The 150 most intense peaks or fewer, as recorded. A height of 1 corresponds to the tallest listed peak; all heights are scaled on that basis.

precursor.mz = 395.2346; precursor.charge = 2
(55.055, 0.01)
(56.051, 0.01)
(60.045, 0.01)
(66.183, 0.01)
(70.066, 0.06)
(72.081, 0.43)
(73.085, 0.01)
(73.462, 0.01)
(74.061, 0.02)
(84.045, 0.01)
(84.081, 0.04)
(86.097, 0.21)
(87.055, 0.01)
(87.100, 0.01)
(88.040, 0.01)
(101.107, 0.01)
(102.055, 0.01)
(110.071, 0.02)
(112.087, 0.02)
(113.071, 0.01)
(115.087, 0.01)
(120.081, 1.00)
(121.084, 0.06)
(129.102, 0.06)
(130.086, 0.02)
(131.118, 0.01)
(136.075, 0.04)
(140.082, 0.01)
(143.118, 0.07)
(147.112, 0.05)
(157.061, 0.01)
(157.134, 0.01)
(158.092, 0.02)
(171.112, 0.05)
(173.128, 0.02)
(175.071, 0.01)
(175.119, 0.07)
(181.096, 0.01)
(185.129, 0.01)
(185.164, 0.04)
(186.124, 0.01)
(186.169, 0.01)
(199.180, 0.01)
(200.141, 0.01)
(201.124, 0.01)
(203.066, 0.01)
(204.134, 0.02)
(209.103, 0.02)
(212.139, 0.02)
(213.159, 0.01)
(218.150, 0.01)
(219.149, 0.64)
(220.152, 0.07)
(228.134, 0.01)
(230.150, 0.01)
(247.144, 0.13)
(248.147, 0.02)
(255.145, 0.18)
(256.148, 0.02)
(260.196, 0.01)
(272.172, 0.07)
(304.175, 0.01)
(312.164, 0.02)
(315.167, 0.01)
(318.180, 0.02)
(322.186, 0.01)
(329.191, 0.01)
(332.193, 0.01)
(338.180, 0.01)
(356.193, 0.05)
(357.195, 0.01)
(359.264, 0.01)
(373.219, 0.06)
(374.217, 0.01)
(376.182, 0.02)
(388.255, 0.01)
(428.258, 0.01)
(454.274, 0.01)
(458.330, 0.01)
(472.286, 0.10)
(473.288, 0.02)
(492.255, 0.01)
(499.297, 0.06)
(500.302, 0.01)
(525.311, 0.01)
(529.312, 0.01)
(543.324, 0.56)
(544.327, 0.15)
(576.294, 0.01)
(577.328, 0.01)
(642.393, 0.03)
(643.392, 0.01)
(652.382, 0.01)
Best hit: FVAVTPR
Posterior probability: 0.99
Modifications: none
Chemical formula: C37H60N10O9
Calculated mass: 788.4545 Da
Backbone bonds with an ion: 6 of 6
Residues the ladder does not order: none
Annotation: F immonium = 120.081; a2 = 219.149; y5 = 543.324; V immonium = 72.081; y2-NH3 = 255.145; y5 13C = 544.327; b2 = 247.144; y4 = 472.286; a2 13C = 220.152; y2 = 272.172; int. VA-CO = 143.118; y1 = 175.119; y3 = 373.219; P immonium = 70.066; F immonium 13C = 121.084; int. VA = 171.112; y3-NH3 = 356.193; y6 = 642.393; b3 = 318.180; y4 13C = 473.288; y2-NH3 13C = 256.148; int. VT-CO = 173.128; b2 13C = 248.147; y1-NH3 = 158.092; T immonium = 74.061; R-NH3 immonium = 112.087; y5-H2O = 525.311; V immonium 13C = 73.085; y6 13C = 643.392; y4-H2O = 454.274; y4-NH3++ = 228.134; int. VT = 201.124; y3-NH3 13C = 357.195

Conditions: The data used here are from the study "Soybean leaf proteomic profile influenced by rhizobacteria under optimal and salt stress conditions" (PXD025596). The sample was sourced from Glycine max. Enzyme used for proteolysis: trypsin. MS used: Q Exactive HF.